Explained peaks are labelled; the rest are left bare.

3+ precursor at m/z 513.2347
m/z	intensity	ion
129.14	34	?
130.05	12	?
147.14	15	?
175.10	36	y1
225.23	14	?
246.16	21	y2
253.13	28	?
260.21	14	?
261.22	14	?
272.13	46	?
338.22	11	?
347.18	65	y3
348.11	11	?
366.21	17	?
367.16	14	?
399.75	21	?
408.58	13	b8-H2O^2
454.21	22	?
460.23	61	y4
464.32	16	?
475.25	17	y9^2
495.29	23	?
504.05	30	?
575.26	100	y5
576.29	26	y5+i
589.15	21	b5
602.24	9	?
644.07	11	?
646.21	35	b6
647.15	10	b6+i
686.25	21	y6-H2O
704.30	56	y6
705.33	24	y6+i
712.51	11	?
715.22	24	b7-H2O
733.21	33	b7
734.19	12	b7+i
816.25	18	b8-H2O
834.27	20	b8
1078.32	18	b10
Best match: MERGN(deam)GSTEDLTAR
Confidence in the match: 90%
Molecular formula: C59H100N20O26S
Cleavages seen: 9 of 13
Precursor neutral mass: 1536.682 Da

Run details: Enzyme: trypsin. Fragmentation was carried out by HCD, with Orbitrap Fusion as the instrument. The fragment scans are low resolution (about ±0.5 m/z).